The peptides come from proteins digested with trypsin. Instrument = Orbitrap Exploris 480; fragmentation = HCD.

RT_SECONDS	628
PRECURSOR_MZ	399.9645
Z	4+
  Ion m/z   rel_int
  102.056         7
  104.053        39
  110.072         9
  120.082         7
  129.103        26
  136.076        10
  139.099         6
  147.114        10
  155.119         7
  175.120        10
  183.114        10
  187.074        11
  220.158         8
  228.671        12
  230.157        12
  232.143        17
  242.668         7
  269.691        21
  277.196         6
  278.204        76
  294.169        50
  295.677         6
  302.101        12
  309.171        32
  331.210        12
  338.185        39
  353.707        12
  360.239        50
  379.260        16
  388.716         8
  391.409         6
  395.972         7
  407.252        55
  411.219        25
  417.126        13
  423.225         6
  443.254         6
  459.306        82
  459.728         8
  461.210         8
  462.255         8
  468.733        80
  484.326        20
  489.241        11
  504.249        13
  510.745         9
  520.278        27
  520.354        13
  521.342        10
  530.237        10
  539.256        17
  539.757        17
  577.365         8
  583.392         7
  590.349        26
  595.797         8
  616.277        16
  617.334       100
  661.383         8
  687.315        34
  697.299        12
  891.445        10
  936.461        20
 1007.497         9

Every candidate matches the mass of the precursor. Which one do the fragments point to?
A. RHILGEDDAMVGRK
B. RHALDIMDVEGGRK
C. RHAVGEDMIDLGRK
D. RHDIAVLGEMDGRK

Which one? A, RHILGEDDAMVGRK.

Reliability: almost certain, 99%
Fragment matches: 102.056 immonium E, 104.053 immonium M, 110.072 immonium H, 129.103 y1-18, 147.114 y1, 187.074 GE internal, 230.157 y4(2+), 294.169 b2, 295.677 y5(2+), 302.101 GED internal, 353.707 b6(2+), 360.239 y3, 379.260 a3, 388.716 y7(2+), 407.252 b3, 411.219 b7(2+), 417.126 GEDD internal, 459.306 y4, 459.728 b8-18(2+), 468.733 b8(2+), 504.249 b9(2+), 510.745 y9(2+), 539.256 y10(2+), 539.757 y10(2+) M+1, 577.365 b5, 590.349 y5, 595.797 y11(2+), 661.383 y6, 891.445 y8, 936.461 b8, 1007.497 b9
Likely also present: KKQVVPPFEK/3 at m/z 400.58, with 423.225 y3, 484.326 b4, 520.278 y4, 583.392 b5, 617.334 y5